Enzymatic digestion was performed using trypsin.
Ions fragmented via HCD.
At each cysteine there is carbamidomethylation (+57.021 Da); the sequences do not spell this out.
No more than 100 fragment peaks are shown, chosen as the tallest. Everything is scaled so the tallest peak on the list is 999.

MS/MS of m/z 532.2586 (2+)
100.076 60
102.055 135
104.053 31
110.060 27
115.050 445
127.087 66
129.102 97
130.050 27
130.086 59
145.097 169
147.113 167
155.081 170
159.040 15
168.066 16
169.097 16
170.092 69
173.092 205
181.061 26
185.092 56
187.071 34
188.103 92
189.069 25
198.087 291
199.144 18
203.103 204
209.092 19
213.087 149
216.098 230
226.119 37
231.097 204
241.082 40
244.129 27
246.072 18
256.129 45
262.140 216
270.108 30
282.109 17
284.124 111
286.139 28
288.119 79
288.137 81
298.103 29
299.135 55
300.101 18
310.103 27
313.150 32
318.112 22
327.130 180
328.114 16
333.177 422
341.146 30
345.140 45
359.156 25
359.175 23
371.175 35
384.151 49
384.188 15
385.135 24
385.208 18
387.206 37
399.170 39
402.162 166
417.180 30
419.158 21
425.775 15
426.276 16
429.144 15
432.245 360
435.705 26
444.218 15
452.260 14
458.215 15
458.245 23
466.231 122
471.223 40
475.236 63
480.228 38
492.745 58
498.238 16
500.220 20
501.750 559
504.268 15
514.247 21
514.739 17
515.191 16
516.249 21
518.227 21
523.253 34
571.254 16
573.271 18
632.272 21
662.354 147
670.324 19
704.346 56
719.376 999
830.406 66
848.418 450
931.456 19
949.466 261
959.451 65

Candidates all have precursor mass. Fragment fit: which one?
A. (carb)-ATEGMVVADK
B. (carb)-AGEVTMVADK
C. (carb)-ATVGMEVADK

A

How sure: high
Annotated peaks: {"719.376": "y7", "848.418": "y8", "115.050": "b1", "333.177": "y3", "432.245": "y4", "198.087": "b2-H2O", "949.466": "y9", "216.098": "b2", "262.140": "y2", "203.103": "internal TE-CO", "231.097": "internal TE", "327.130": "b3-H2O", "147.113": "y1", "402.162": "b4", "213.087": "internal TE-H2O", "662.354": "y6", "102.055": "E immonium", "466.231": "y9-H2O++", "129.102": "y1-H2O", "188.103": "a2", "288.137": "internal GMV", "288.119": "internal TEG", "830.406": "y8-H2O", "475.236": "y9++", "130.086": "y1-NH3", "384.151": "b4-H2O", "345.140": "b3", "387.206": "internal GMVV", "187.071": "internal EG", "523.253": "precursor-H2O++", "104.053": "M immonium", "270.108": "internal TEG-H2O", "417.180": "internal EGMV", "286.139": "internal VAD", "244.129": "y2-H2O", "189.069": "internal GM", "318.112": "internal EGM", "419.158": "internal TEGM", "632.272": "b6", "931.456": "y9-H2O", "199.144": "internal VV", "300.101": "internal EGM-H2O", "385.208": "internal VVAD", "515.191": "b5-H2O"}